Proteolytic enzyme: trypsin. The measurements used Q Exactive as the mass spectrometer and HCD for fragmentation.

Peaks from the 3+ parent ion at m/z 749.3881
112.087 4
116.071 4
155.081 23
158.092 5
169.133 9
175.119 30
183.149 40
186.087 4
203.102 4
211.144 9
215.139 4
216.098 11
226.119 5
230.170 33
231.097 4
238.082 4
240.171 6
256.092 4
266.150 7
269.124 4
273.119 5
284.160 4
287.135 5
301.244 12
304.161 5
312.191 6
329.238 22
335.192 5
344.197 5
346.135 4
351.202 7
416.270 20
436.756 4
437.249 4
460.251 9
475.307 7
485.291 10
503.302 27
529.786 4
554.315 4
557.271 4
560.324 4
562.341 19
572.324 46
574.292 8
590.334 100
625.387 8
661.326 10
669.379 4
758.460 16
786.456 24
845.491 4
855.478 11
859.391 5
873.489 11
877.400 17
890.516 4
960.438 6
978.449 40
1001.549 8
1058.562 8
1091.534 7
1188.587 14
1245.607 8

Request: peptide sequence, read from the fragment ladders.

Precursor at m/z 749.3881 and 3+, hence neutral mass 2245.142 Da.

y ions, from the C-terminus, starting at water plus a proton (19.018):
y1 175.119: +156.101 = R
y2 304.161: +129.042 = E
y(n) 460.251: +156.090 = possibly R, or G + V (order not shown)
y(n) 574.292: +114.041 = N
y(n) 661.326: +87.034 = S
y(n) 877.400: +216.074 = possibly C + L/I, or D + T, or E + S (order not shown)
y(n) 978.449: +101.049 = T
y(n) 1091.534: +113.085 = L/I
y(n) 1188.587: +97.053 = P
y(n) 1245.607: +57.020 = G
Between the last y ion and the whole peptide (MH+): 1000.54 = a gap (residues unknown)

The b ladder begins at 1.007 (a proton) and is read from the N-terminus:
b1 329.238: +328.231 = V with the terminal +229.16
b2 416.270: +87.032 = S
b3 503.302: +87.032 = S
b4 590.334: +87.032 = S
b6 786.456: +196.122 = possibly P + V (order not shown)
b7 873.489: +87.033 = S
b8 1001.549: +128.060 = Q
b9 1058.562: +57.013 = G

What the steps support is (+229.16)-VSSS[196.122 Da]SQGPLT[216.074 Da]SN[156.090 Da]ER; they leave the rest open. I and L are not distinguished.

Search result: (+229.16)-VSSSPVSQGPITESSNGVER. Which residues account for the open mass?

PV weighs 196.121, for the gap of 196.122.
ES weighs 216.075, for the gap of 216.074.
GV weighs 156.090, for the gap of 156.090.
Whole peptide: calculated 2245.139 Da, measured 2245.142.

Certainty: 0.99
Peak identities: 112.087: immonium R-NH3; 155.081: internal-GP; 158.092: y1-NH3; 175.119: y1; 183.149: internal-PI-CO; 186.087: internal-QG; 203.102: internal-TE-CO; 211.144: internal-PI; 215.139: internal-IT; 216.098: internal-SQ; 230.170: tag ion; 231.097: internal-TE; 266.150: internal-SPV-H2O; 273.119: internal-SQG; 284.160: internal-SPV; 287.135: y2-NH3; 301.244: a1; 304.161: y2; 312.191: internal-PIT; 329.238: b1; 346.135: internal-SSNG; 416.270: b2; 460.251: y4; 475.307: a3; 485.291: b3-H2O; 503.302: b3; 557.271: y5-NH3; 562.341: a4; 572.324: b4-H2O; 574.292: y5; 590.334: b4; 661.326: y6; 669.379: b5-H2O; 758.460: a6; 786.456: b6; 845.491: a7; 855.478: b7-H2O; 859.391: y8-H2O; 873.489: b7; 877.400: y8; 960.438: y9-H2O; 978.449: y9; 1001.549: b8; 1058.562: b9; 1091.534: y10; 1188.587: y11; 1245.607: y12